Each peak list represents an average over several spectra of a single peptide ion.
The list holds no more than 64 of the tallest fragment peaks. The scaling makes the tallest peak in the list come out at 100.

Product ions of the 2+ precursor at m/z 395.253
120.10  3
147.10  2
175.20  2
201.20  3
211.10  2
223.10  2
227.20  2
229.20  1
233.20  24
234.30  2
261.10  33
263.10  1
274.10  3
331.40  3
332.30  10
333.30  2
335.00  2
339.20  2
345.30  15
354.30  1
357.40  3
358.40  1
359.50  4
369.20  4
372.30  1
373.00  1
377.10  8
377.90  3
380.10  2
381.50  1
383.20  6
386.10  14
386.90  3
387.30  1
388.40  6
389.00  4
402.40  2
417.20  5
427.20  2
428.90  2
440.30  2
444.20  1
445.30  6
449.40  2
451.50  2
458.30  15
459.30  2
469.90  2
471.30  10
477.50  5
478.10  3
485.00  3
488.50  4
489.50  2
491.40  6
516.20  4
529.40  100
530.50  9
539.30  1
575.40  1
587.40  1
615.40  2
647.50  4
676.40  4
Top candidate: LFALAVR (secure, 99%)
Modifications: none
Protein: Nucleolar complex-associated protein 3 (noc3, O94288)
Protein's organism: Schizosaccharomyces pombe
Peak labels:
120.10  3 imm F
147.10  2 none
175.20  2 y1
201.20  3 none
211.10  2 none
223.10  2 none
227.20  2 none
229.20  1 none
233.20  24 a2
234.30  2 none
261.10  33 b2
263.10  1 none
274.10  3 y2
331.40  3 none
332.30  10 b3
333.30  2 none
335.00  2 none
339.20  2 none
345.30  15 y3
354.30  1 none
357.40  3 none
358.40  1 none
359.50  4 none
369.20  4 none
372.30  1 none
373.00  1 none
377.10  8 none
377.90  3 none
380.10  2 none
381.50  1 none
383.20  6 none
386.10  14 precursor-H2O++
386.90  3 none
387.30  1 none
388.40  6 none
389.00  4 none
402.40  2 none
417.20  5 none
427.20  2 b4-H2O
428.90  2 none
440.30  2 y4-H2O
444.20  1 none
445.30  6 b4
449.40  2 none
451.50  2 none
458.30  15 y4
459.30  2 y4 13C
469.90  2 none
471.30  10 none
477.50  5 none
478.10  3 none
485.00  3 none
488.50  4 none
489.50  2 none
491.40  6 none
516.20  4 b5
529.40  100 y5
530.50  9 y5 13C
539.30  1 none
575.40  1 none
587.40  1 none
615.40  2 none
647.50  4 none
676.40  4 y6

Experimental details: Sample organism: Schizosaccharomyces pombe. The fragmentation method was CID. MS2 resolution: low (0.5 m/z tolerance).